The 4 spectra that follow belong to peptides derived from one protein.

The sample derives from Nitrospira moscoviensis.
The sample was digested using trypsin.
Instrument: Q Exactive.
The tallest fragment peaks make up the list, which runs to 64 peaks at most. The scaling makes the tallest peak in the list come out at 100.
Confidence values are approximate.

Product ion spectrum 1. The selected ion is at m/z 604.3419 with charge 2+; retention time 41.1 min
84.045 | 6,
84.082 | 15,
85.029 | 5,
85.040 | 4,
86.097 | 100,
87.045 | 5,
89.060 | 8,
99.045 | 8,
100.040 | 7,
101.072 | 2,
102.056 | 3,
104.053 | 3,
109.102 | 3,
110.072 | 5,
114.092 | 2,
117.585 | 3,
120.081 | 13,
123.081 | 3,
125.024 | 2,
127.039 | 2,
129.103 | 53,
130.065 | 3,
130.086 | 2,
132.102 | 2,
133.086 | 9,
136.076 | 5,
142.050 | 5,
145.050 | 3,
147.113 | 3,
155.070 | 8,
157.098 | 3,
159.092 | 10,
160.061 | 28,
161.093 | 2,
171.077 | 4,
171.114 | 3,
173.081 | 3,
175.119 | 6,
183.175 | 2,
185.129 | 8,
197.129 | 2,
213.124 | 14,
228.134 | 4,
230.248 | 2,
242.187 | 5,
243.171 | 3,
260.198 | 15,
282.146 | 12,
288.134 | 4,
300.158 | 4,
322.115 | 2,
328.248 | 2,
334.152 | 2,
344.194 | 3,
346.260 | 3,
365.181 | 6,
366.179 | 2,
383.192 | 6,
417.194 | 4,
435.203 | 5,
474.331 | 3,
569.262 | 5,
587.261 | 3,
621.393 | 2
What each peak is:
imm(K-17): 84.082
imm(L/I): 86.097
b1: 100.040
y1-18: 114.092
imm(F): 120.081
y1: 132.102
imm(W): 159.092
a2: 185.129
b2: 213.124
y2-18: 242.187
y2-17: 243.171
y2: 260.198
b3-18: 282.146
TW internal: 288.134
b3: 300.158
b4-18: 383.192
TWF-18 internal: 417.194
TWF internal: 435.203
y4: 474.331
Leading candidate: [Formyl]-ALSTWFTLKL
Assignment confidence: fairly high

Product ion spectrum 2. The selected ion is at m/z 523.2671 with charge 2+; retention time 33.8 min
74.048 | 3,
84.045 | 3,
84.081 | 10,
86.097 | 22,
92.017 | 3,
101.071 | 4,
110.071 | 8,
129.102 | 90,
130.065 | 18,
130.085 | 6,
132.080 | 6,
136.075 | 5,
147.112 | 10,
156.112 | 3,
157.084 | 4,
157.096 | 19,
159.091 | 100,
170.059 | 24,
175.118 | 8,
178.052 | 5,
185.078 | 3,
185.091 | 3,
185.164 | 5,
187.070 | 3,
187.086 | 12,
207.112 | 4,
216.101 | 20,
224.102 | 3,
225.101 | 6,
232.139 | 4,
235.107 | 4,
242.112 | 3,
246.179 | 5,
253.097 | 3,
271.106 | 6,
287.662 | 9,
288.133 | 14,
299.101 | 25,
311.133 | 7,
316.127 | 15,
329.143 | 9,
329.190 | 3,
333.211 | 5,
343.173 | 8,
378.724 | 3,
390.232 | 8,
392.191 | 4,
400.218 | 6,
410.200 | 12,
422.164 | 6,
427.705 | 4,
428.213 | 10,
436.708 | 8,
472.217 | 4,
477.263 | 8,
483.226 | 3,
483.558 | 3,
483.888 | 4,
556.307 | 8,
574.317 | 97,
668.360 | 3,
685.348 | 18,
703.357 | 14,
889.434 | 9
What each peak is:
imm(E-18): 84.045
imm(K-17): 84.081
a2: 129.102
y1-17: 130.085
y1: 147.112
b2: 157.096
imm(W): 159.091
PS internal: 185.091
PSG-18 internal: 224.102
PSG internal: 242.112
y2: 246.179
y6^2+: 287.662
WE-28 internal: 288.133
WE internal: 316.127
PSGS internal: 329.143
y3: 333.211
b3: 343.173
y4: 390.232
PSGSV internal: 428.213
y8-17^2+: 436.708
b4: 472.217
y5: 477.263
y6-18: 556.307
y6: 574.317
y7-18: 685.348
y7: 703.357
y8: 889.434
Leading candidate: GVWEPSGSVK
Assignment confidence: high

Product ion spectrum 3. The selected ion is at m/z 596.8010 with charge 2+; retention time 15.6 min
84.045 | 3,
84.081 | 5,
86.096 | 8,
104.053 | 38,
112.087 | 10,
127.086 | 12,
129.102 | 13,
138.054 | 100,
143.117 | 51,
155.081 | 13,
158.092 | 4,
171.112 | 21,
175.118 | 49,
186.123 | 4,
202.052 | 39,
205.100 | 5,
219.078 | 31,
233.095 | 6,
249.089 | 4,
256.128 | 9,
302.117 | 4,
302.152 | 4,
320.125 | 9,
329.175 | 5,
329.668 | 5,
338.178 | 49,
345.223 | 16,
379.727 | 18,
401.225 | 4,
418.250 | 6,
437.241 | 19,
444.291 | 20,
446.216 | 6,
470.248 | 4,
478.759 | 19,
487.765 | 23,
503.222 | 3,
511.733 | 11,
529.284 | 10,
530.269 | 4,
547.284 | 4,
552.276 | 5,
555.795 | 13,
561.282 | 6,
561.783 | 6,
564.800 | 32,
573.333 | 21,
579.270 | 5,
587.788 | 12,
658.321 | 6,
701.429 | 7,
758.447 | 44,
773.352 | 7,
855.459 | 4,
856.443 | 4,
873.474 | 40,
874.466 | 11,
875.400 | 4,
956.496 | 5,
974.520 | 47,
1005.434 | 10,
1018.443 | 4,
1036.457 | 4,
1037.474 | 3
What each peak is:
imm(E-18): 84.045
imm(K-17): 84.081
imm(L/I): 86.096
imm(M): 104.053
imm(R-17): 112.087
GL-28 internal: 143.117
b2-64: 155.081
y1-17: 158.092
GL internal: 171.112
y1: 175.118
GK internal: 186.123
b2: 219.078
M[Oxidation]T internal: 249.089
b3-64: 256.128
b3-18: 302.117
b3: 320.125
y3: 345.223
y7^2+: 379.727
y8^2+: 437.241
y4: 444.291
y9-18^2+: 478.759
y9^2+: 487.765
y10-64^2+: 529.284
y10-18^2+: 552.276
y10^2+: 561.282
y10^2+ iso1: 561.783
parent-64^2+: 564.800
y5: 573.333
y6: 701.429
y7: 758.447
y8-18: 855.459
y8-17: 856.443
y8: 873.474
y9: 974.520
Leading candidate: AM[Oxidation]TN[Deamidated]GKEVGLR
Assignment confidence: high

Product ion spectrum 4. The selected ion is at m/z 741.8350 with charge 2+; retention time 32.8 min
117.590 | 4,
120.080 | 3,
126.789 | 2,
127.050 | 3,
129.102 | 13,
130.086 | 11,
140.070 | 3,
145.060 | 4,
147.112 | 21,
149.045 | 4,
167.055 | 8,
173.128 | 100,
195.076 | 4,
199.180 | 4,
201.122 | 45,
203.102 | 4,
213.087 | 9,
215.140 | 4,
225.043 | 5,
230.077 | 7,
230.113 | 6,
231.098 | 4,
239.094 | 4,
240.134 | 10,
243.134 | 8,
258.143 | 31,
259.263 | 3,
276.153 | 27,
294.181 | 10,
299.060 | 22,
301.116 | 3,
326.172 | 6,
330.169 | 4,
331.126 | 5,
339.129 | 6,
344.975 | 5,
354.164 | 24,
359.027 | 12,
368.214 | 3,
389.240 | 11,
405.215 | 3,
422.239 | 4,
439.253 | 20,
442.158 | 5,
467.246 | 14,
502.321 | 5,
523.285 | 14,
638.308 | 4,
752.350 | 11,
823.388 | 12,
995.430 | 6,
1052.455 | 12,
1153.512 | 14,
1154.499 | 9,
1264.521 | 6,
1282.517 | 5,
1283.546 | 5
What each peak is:
imm(F): 120.080
y1-18: 129.102
y1-17: 130.086
y1: 147.112
a2: 173.128
b2: 201.122
ET-28 internal: 203.102
ET-18 internal: 213.087
LE-28 internal: 215.140
GD[Carbamidomethyl] internal: 230.077
TQ internal: 230.113
ET internal: 231.098
LE internal: 243.134
y2: 294.181
b3: 330.169
TGD[Carbamidomethyl] internal: 331.126
y3-17: 405.215
y3: 422.239
y4: 523.285
y5: 638.308
y6: 752.350
y7: 823.388
y8: 995.430
y9: 1052.455
y10: 1153.512
y11-18: 1264.521
Leading candidate: SLETGD[Carbamidomethyl]ANDTQFK
Assignment confidence: fairly high

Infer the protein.
Putative Nitrite oxidoreductase, membrane subunit (NITMOv2_3624, A0A0K2GGE5).

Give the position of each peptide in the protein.
AMTNGKEVGLR (91-101), GVWEPSGSVK (246-255), SLETGDANDTQFK (271-283), ALSTWFTLKL (307-316).

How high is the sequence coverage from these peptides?
14% of the sequence (44 out of 316 residues).